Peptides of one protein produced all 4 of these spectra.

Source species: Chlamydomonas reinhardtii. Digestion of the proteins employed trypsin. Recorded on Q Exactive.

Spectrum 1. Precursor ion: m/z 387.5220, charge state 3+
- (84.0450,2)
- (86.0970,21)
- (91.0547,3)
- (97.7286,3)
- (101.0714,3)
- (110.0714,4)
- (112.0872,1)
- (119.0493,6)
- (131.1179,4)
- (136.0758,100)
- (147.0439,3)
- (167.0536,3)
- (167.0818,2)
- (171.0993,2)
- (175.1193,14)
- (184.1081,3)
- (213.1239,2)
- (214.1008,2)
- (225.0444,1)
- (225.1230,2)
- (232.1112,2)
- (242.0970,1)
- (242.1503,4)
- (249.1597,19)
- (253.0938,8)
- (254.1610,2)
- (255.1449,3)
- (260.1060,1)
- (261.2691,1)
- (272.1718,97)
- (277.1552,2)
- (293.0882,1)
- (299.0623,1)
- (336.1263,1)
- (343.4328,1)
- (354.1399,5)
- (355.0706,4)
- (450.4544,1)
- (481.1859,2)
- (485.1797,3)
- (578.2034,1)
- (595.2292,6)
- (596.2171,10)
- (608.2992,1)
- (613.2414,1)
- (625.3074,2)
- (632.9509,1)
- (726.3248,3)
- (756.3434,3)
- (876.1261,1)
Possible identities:
- YLQMTHDPR (highly likely, 95%)
Ion assignments: imm(Y) at 136.0758; y2 at 272.1718; imm(L/I) at 86.0970; a2 at 249.1597; y1 at 175.1193; HD internal at 253.0938; THD internal at 354.1399; imm(H) at 110.0714; LQ internal at 242.1503; y2-17 at 255.1449; MTHD internal at 485.1797; y6 at 756.3434; imm(Q) at 101.0714; imm(Q-17) at 84.0450; y2-18 at 254.1610; y5 at 625.3074; b2 at 277.1552; QM-28 internal at 232.1112; imm(R-17) at 112.0872; QM internal at 260.1060

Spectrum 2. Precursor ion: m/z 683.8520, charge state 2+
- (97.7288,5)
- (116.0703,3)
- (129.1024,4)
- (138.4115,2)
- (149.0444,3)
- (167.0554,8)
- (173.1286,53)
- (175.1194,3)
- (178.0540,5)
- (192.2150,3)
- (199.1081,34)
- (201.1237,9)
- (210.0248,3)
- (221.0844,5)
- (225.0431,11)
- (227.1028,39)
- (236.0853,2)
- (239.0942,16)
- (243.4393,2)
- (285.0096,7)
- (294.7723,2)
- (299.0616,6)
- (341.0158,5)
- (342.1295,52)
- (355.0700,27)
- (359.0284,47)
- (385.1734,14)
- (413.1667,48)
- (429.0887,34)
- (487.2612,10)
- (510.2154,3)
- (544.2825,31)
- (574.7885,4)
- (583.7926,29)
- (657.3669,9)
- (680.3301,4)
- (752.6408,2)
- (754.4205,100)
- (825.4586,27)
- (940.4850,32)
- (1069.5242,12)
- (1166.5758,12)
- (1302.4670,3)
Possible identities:
- SIPEDAPLGPQSR (almost certain, 99%)
Ion assignments: y7 at 754.4205; a2 at 173.1286; PED internal at 342.1295; PEDA internal at 413.1667; PE internal at 227.1028; PE-28 internal at 199.1081; y9 at 940.4850; y5 at 544.2825; y11(2+) at 583.7926; y8 at 825.4586; y11 at 1166.5758; y10 at 1069.5242; y4 at 487.2612; b2 at 201.1237; y6 at 657.3669; y11-18(2+) at 574.7885; y1 at 175.1194; PEDAP internal at 510.2154

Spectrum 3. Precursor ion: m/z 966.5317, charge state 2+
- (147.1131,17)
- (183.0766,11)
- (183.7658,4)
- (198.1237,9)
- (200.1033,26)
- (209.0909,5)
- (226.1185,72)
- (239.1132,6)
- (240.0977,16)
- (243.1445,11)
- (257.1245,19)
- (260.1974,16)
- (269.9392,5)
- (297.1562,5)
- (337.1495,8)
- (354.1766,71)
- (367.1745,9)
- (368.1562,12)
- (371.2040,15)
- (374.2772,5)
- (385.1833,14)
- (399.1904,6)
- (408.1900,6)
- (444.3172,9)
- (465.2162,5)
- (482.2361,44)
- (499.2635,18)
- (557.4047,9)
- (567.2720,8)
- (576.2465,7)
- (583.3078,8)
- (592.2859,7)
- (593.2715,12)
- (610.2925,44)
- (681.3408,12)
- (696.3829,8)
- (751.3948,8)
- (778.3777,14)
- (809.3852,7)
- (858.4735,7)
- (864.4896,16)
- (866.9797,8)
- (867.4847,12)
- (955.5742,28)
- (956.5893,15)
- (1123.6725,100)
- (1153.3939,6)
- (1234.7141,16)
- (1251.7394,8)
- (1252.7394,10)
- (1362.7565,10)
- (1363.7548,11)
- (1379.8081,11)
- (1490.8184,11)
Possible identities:
- AQPQQQQPAPATELALLK (almost certain, 99%)
Ion assignments: y11 at 1123.6725; QPQ internal at 354.1766; QPQQ internal at 482.2361; PQQQQ internal at 610.2925; y9 at 955.5742; b2 at 200.1033; y1 at 147.1131; y2 at 260.1974; y12-17 at 1234.7141; QQQ internal at 385.1833; y16(2+)+i at 867.4847; b6 at 681.3408; b2-17 at 183.0766; y14-17 at 1490.8184; y13-17+i at 1363.7548; y13 at 1379.8081; y12+i at 1252.7394; y13-17 at 1362.7565; y4 at 444.3172; y5 at 557.4047; y12 at 1251.7394; y16(2+) at 866.9797; PATELA internal at 583.3078; b7 at 809.3852; y16-17(2+) at 858.4735; PATE internal at 399.1904; b4-17 at 408.1900; b3 at 297.1562

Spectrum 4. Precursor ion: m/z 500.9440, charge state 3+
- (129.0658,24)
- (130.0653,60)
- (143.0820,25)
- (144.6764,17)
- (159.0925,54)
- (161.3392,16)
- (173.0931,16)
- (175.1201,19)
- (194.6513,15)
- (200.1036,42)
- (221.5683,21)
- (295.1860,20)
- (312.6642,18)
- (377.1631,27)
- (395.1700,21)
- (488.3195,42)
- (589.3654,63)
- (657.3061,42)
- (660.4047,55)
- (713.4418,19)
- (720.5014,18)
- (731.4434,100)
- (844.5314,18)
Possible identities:
- AGAAAEWLAATSLLR (almost certain, 99%)
Ion assignments: y7 at 731.4434; y5 at 589.3654; y6 at 660.4047; imm(W) at 159.0925; y4 at 488.3195; b7 at 657.3061; b3 at 200.1036; AA internal at 143.0820; b2 at 129.0658; y5(2+) at 295.1860; y7-18 at 713.4418; y1 at 175.1201; y8 at 844.5314; AT internal at 173.0931

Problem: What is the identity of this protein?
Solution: Uncharacterized protein (CHLRE_03g148300v5, A0A2K3DVI2).

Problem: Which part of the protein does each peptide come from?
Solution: AQPQQQQPAPATELALLK (122-139), AGAAAEWLAATSLLR (256-270), YLQMTHDPR (727-735), SIPEDAPLGPQSR (841-853).

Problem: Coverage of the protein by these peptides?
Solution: 55 of 960 residues, which is 6%.